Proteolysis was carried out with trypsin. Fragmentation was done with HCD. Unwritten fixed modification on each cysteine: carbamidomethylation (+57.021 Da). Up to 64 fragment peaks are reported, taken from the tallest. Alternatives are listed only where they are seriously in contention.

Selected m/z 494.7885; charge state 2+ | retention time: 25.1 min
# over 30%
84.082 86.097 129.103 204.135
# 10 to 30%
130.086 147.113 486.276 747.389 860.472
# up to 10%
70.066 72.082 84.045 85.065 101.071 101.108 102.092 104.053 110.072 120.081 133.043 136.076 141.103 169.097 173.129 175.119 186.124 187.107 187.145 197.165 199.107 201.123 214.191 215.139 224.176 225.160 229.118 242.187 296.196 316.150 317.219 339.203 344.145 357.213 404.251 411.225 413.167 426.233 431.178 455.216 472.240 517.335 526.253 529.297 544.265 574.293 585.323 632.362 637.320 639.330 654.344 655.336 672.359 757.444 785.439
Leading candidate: KLDDLSIGK, firm, 99%
PTMs: none
Formula: C43H77N11O15
Mass error: +2.4 ppm
Bond coverage: 8 of 8
Order not fixed by the main ion series: none
Ion assignments: {"imm. K-NH3": 84.08, "imm. L/I": 86.10, "a1": 101.11, "y1-H2O": 129.10, "y1-NH3": 130.09, "y1": 147.11, "int(LS-CO)": 173.13, "y2-H2O": 186.12, "y2-NH3": 187.11, "int(LS)": 201.12, "y2": 204.14, "a2": 214.19, "b2-H2O": 224.18, "b2-NH3": 225.16, "int(LD)": 229.12, "b2": 242.19, "int(DLS)": 316.15, "y3": 317.22, "b3-H2O": 339.20, "int(LDD)": 344.15, "b3": 357.21, "y4": 404.25, "int(DDLS)": 431.18, "b4-NH3": 455.22, "b4": 472.24, "parent-NH3++": 486.28, "y5": 517.34, "b5": 585.32, "y6": 632.36, "b6-H2O": 654.34, "b6-NH3": 655.34, "b6": 672.36, "y7": 747.39, "a7": 757.44, "b7": 785.44, "y8": 860.47}